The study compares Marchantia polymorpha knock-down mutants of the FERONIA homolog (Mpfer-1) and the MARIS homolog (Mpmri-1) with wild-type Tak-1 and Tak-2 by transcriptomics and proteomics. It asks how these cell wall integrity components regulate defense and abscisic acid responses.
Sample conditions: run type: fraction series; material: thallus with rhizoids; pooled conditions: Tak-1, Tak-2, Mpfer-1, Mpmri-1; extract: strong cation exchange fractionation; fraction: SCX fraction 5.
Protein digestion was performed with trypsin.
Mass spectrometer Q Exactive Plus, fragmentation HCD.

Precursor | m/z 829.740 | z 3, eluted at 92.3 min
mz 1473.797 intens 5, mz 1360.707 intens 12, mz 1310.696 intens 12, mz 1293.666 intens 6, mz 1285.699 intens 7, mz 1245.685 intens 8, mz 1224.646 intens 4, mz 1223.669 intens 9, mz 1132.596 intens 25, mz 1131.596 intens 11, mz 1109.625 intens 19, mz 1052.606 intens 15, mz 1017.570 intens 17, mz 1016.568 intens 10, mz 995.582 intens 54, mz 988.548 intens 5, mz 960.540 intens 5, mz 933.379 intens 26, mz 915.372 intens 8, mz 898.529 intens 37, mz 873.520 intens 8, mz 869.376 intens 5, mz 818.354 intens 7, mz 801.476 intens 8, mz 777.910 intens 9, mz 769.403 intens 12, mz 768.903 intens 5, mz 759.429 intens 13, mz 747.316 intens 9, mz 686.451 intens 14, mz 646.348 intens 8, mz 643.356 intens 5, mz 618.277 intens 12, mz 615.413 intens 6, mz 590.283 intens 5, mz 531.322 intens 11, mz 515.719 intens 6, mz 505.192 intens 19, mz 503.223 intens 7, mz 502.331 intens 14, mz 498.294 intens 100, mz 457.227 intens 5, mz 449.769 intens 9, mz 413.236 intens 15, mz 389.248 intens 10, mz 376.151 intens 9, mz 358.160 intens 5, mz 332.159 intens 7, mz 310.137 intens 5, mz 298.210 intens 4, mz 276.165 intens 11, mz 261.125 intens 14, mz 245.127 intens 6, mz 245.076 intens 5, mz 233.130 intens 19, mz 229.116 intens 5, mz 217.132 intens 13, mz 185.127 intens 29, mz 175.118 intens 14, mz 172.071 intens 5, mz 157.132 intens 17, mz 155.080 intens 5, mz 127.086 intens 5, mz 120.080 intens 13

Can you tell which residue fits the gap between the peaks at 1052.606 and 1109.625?
Difference 57.019, in line with glycine (G) (residue mass 57.021).

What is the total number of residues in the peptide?
Number of residues: 23.

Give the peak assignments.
[(175.12, "y1 +R"), (276.17, "y2 +T"), (389.25, "y3 +L"), (502.33, "y4 +L"), (615.41, "y5 +I"), (686.45, "y6 +A"), (801.48, "y7 +D"), (898.53, "y8 +P"), (449.77, "y8^2+"), (995.58, "y9 +P"), (498.29, "y9^2+"), (1052.61, "y10 +G"), (1109.63, "y11 +G"), (1223.67, "y12 +N"), (1310.70, "y13 +S"), (777.91, "y15^2+ +PF"), (261.13, "b2 +M(ox)L"), (376.15, "b3 +D"), (505.19, "b4 +E"), (618.28, "b5 +L"), (747.32, "b6 +E"), (818.35, "b7 +A"), (933.38, "b8 +D"), (1293.67, "y13-17"), (768.90, "y15-18^2+"), (769.40, "y15-17^2+"), (869.38, "b8-64"), (915.37, "b8-18"), (233.13, "a2"), (590.28, "a5"), (127.09, "internal GP-28"), (155.08, "internal GP"), (157.13, "internal AI-28"), (172.07, "internal NG"), (185.13, "internal AI"), (217.13, "internal PF-28"), (229.12, "internal LD"), (245.08, "internal DE"), (245.13, "internal PF"), (298.21, "internal AIL"), (310.14, "internal PPD"), (332.16, "internal PFS"), (358.16, "internal LDE"), (413.24, "internal DAIL"), (503.22, "internal PFSNG"), (120.08, "imm F")]

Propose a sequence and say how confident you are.
M(ox)LDELEADPFSNGGPPDAILLTR, confident, 99%

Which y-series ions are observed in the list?
y1, y2, y3, y4, y5, y6, y7, y8, y9, y10, y11, y12, y13 and y15.